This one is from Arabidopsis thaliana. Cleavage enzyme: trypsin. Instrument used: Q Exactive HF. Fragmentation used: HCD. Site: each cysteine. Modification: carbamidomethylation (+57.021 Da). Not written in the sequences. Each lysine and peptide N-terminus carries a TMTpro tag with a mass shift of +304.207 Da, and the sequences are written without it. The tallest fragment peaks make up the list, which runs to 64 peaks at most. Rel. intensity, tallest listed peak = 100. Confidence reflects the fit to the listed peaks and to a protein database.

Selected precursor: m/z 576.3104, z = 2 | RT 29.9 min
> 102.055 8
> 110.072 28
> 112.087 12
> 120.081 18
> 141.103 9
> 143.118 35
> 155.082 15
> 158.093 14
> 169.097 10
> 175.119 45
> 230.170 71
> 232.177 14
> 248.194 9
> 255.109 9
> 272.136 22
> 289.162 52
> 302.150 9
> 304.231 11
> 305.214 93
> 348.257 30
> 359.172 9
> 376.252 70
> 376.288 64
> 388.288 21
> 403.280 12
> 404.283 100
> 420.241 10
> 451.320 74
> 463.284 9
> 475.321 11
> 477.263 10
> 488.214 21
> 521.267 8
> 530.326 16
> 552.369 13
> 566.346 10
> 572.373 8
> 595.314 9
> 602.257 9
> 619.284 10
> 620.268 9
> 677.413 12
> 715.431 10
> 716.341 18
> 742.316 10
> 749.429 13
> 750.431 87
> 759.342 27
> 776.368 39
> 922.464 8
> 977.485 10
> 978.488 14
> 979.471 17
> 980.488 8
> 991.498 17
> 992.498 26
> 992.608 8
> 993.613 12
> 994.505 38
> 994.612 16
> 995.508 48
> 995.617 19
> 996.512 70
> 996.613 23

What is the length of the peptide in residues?
Number of residues: 8.

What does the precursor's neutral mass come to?
Evaluating 2 × (m/z − 1.00728) gives 1150.606 Da.

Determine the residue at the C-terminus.
Arginine, i.e. R.

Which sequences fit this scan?
1. APGFGENR - 98%

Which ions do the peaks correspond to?
* 175.119 = y_1
* 289.162 = y_2
* 776.368 = y_7
* 376.252 = b_1
* 530.326 = b_3
* 158.093 = y_1-NH3
* 272.136 = y_2-NH3
* 759.342 = y_7-NH3
* 348.257 = a_1
* 302.150 = PGF internal
* 359.172 = PGFG internal
* 488.214 = PGFGE internal
* 602.257 = PGFGEN internal
* 102.055 = imm(E)
* 112.087 = imm(R-NH3)
* 120.081 = imm(F)
* 305.214 = intact tag

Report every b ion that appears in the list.
b1 and b3.

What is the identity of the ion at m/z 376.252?
m/z 376.252 is b_1: the first residue (A), charge 1+.

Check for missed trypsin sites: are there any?
Zero.

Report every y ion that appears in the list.
y1, y2 and y7.